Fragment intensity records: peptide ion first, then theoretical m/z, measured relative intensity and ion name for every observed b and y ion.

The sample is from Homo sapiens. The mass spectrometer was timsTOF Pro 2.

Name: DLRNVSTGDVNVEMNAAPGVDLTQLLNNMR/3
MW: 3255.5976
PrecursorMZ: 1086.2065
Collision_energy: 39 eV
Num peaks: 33
306.16 133 y2+
420.20 360 y3+
534.25 317 y4+
586.29 270 b11++
598.33 266 b5+
647.33 519 y5+
700.34 300 b13++
735.89 999 y13++
760.41 274 y6+
765.86 382 b14++
771.41 369 y14++
786.41 309 b7+
806.93 146 y15++
822.89 270 b15++
843.43 180 b8+
858.40 236 b16++
893.92 622 b17++
929.47 137 y17++
942.45 43 b18++
989.52 219 y8+
1020.49 141 b20++
1078.01 283 b21++
1102.60 60 y9+
1185.07 219 b23++
1217.63 141 y10+
1270.64 334 b12+
1305.65 176 b25++
1316.70 377 y11+
1362.19 279 b26++
1373.72 201 y12+
1419.21 227 b27++
1470.77 206 y13+
1644.76 133 b15+

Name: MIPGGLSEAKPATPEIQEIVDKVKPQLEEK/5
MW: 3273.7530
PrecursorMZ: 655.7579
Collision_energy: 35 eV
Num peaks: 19
342.18 999 b3+
549.83 979 y9++
607.34 950 y10++
656.88 940 y11++
740.38 598 b15++
743.39 696 y6+
777.94 911 y13++
841.97 637 y14++
860.95 862 b17++
871.49 588 y7+
898.51 450 y15++
963.03 607 y16++
1011.56 568 y17++
1062.08 705 y18++
1081.57 509 b11+
1097.60 578 y19++
1098.65 598 y9+
1146.13 294 y20++
1213.68 392 y10+

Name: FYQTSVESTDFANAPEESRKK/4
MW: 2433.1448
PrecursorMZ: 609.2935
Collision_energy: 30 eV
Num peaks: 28
311.14 308 b2+
437.24 635 y7++
439.20 373 b3+
472.76 47 y8++
518.34 434 y4+
529.78 999 y9++
540.25 425 b4+
565.30 817 y10++
627.28 182 b5+
638.84 668 y11++
647.38 430 y5+
696.35 551 y12++
726.35 103 b6+
746.87 411 y13++
776.43 266 y6+
790.39 486 y14++
854.91 714 y15++
855.39 182 b7+
873.48 999 y7+
904.44 173 y16++
942.42 145 b8+
944.52 392 y8+
947.96 738 y17++
998.48 61 y18++
1058.56 70 y9+
1129.60 252 y10+
1158.49 215 b10+
1276.66 173 y11+

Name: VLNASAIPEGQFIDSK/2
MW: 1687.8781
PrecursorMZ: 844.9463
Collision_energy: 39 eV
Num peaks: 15
327.20 364 b3+
349.17 236 y3+
398.24 601 b4+
485.27 398 b5+
556.31 999 b6+
609.32 304 y5+
669.39 189 b7+
737.38 351 y6+
923.45 196 y8+
952.51 331 b10+
1020.50 823 y9+
1133.58 567 y10+
1204.62 196 y11+
1291.65 236 y12+
1362.69 574 y13+

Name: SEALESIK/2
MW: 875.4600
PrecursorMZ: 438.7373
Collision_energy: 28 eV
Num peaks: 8
288.12 424 b3+
347.23 235 y3+
401.20 343 b4+
476.27 347 y4+
589.36 189 y5+
617.28 123 b6+
660.39 999 y6+
789.44 89 y7+

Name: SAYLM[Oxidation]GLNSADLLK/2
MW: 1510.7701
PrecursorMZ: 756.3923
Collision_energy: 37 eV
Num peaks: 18
322.14 692 b3+
435.22 548 b4+
488.31 424 y4+
559.34 274 y5+
582.26 999 b5+
639.28 274 b6+
646.38 496 y6+
752.36 411 b7+
760.42 424 y7+
866.41 261 b8+
873.50 65 y8+
930.53 614 y9+
953.44 438 b9+
1077.56 516 y10+
1139.50 248 b11+
1190.64 268 y11+
1353.71 150 y12+
1365.67 398 b13+

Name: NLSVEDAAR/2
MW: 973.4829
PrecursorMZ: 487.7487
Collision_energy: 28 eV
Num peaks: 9
315.17 259 b3+
317.19 243 y3+
432.22 449 y4+
561.26 210 y5+
658.30 190 b6+
660.33 586 y6+
729.34 344 b7+
747.36 999 y7+
860.45 279 y8+

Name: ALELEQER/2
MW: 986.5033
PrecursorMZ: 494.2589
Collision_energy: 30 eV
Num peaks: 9
304.16 472 y2+
314.17 132 b3+
427.26 261 b4+
432.22 349 y3+
556.30 164 b5+
561.26 668 y4+
674.35 759 y5+
803.39 999 y6+
916.47 267 y7+